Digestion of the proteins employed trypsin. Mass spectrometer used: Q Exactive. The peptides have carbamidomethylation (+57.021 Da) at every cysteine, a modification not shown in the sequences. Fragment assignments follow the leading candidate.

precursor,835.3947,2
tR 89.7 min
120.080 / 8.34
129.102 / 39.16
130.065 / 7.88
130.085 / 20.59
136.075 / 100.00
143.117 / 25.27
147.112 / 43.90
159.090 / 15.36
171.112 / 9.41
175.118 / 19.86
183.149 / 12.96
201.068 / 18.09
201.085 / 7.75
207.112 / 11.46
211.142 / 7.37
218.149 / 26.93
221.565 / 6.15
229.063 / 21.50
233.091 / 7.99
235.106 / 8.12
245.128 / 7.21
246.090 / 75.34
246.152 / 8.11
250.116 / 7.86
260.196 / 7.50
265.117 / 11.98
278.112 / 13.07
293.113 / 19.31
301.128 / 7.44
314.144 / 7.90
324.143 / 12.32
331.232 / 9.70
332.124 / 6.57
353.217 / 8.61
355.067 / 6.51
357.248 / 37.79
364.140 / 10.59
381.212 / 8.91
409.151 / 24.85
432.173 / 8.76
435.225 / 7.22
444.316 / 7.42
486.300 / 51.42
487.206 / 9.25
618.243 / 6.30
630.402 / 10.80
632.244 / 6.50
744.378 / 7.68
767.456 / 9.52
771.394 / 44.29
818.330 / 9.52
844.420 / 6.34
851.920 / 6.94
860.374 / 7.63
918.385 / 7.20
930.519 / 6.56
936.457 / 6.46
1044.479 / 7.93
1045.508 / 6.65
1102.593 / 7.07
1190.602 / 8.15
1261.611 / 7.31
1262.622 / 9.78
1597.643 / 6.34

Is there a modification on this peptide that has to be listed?
No, nothing to report.

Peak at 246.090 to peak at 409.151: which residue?
Delta = 163.061; match: tyrosine (Y) (residue mass 163.063).

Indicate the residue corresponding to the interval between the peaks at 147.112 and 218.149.
The gap amounts to 71.037; the matching residue is alanine (A) at residue mass 71.037.

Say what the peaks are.
m/z 147.112: y1
m/z 218.149: y2
m/z 331.232: y3
m/z 444.316: y4
m/z 630.402: y5
m/z 767.456: y6
m/z 930.519: y7
m/z 1190.602: y9
m/z 246.090: b2
m/z 409.151: b3
m/z 129.102: y1-18
m/z 130.085: y1-17
m/z 229.063: b2-17
m/z 332.124: int(AEM)
m/z 487.206: int(YHW)
m/z 618.243: int(MYHW)
m/z 136.075: imm. Y
m/z 159.090: imm. W

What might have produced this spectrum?
MNYAEMYHWLLAK
Assignment confidence: 0.99

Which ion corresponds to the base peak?
Identity of m/z 136.075: imm. Y - the immonium ion of tyrosine.

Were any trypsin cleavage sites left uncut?
Count: 0.

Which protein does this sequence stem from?
Glucose-1-phosphate adenylyltransferase (glgC1, A0A0K2GD78), residues 130 to 142.

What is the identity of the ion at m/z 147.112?
The ion y1 accounts for m/z 147.112: the last residue (K), charge 1+.